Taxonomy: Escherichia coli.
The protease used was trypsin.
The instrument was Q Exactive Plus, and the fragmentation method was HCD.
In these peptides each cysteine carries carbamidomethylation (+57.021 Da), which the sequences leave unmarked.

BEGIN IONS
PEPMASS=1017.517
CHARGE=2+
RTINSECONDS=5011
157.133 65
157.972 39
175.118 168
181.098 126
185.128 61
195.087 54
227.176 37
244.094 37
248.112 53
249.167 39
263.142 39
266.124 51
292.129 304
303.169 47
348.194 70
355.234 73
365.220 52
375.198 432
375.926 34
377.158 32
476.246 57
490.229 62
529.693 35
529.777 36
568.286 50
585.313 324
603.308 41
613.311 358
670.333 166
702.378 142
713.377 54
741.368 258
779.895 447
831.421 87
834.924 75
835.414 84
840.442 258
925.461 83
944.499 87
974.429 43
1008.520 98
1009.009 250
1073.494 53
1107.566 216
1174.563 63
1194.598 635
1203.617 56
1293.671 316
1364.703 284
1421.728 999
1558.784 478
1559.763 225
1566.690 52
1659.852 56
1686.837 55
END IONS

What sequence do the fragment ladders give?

Neutral precursor mass: 2033.019 Da, from m/z 1017.517 at charge 2+.

Start at 19.018 (water plus a proton) and follow the y series from the C-terminus:
y1 175.118: +156.100 = R
y3 375.198: +200.080 = a gap that could be A + E
y4 490.229: +115.031 = D
y5 603.308: +113.079 = L/I
y6 702.378: +99.070 = V
y7 831.421: +129.043 = E
y8 944.499: +113.078 = L/I
y9 1107.566: +163.067 = Y
y10 1194.598: +87.032 = S
y11 1293.671: +99.073 = V
y12 1364.703: +71.032 = A
y13 1421.728: +57.025 = G
y14 1558.784: +137.056 = H
y15 1686.837: +128.053 = Q
What remains between the final y ion and the whole peptide (MH+)? 347.19 = a gap of unknown composition

We read the b series from the N-terminus, starting from a proton (1.007):
b2 185.128: +184.121 = a gap that could be A + L/I
b3 348.194: +163.066 = Y
b4 476.246: +128.052 = Q
b5 613.311: +137.065 = H
b6 670.333: +57.022 = G
b7 741.368: +71.035 = A
b8 840.442: +99.074 = V
b(n) 1203.617: +363.175 = a gap of unknown composition
b(n) 1659.852: +456.235 = a gap of unknown composition
Last b ion to whole peptide (MH+, less water): 356.16 = a gap of unknown composition

From these steps alone: [184.121 Da]YQHGAVSYLEVLD[200.080 Da]R. L = Leu or Ile.

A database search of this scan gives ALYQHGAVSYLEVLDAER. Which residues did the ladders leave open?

184.121 Da is AL, whose residues add up to 184.121.
200.080 Da is AE, whose residues add up to 200.080.
Peptide mass: 2033.022 Da (calculated).

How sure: 0.99
What each peak is: y1 175.118; y3 375.198; y4 490.229; y5 603.308; y6 702.378; y7 831.421; y8 944.499; y9 1107.566; y10 1194.598; y11 1293.671; y12 1364.703; y13 1421.728; y14 1558.784; y14^2 779.895; y15 1686.837; y16^2 925.461; b2 185.128; b3 348.194; b4 476.246; b5 613.311; b6 670.333; b7 741.368; b8 840.442; b11 1203.617; b15 1659.852; y15-H2O^2 834.924; y15-NH3^2 835.414; b10-NH3 1073.494; a2 157.133; a5 585.313; a7 713.377; p-H2O^2 1008.520; p-NH3^2 1009.009; internal HG 195.087; internal QH 266.124; internal YQ 292.129